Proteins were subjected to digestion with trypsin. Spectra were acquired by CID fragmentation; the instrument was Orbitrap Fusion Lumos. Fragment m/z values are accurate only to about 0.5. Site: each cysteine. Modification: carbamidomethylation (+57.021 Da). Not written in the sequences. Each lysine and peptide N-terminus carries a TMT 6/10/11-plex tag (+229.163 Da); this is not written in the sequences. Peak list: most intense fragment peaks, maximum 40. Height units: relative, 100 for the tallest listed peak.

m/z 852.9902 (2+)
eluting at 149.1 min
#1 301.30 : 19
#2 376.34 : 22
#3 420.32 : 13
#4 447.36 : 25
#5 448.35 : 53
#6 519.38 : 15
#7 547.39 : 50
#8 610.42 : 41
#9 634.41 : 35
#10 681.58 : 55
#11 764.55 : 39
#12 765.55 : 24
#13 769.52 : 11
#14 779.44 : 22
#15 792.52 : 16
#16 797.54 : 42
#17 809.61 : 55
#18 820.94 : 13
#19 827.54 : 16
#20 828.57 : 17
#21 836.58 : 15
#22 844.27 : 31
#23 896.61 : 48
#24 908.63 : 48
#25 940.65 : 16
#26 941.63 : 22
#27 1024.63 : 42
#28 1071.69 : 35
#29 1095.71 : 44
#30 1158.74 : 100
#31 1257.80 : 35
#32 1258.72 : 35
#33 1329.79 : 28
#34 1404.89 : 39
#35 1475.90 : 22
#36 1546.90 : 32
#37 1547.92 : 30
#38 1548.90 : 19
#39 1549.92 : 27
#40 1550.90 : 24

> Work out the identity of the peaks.
m/z 376.34: y1 +K
m/z 447.36: y2 +A
m/z 610.42: y3 +Y
m/z 681.58: y4 +A
m/z 809.61: y5 +Q
m/z 908.63: y6 +V
m/z 1071.69: y7 +Y
m/z 1158.74: y8 +S
m/z 1257.80: y9 +V
m/z 1404.89: y10 +F
m/z 301.30: b1 +A
m/z 448.35: b2 +F
m/z 547.39: b3 +V
m/z 634.41: b4 +S
m/z 797.54: b5 +Y
m/z 896.61: b6 +V
m/z 1024.63: b7 +Q
m/z 1095.71: b8 +A
m/z 1258.72: b9 +Y
m/z 1329.79: b10 +A
m/z 792.52: y5-NH3
m/z 779.44: b5-H2O
m/z 420.32: a2
m/z 519.38: a3
m/z 769.52: a5
m/z 844.27: p-H2O++

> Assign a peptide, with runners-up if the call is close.
AFVSYVQAYAK
Conf.: confident
Other contenders: n/a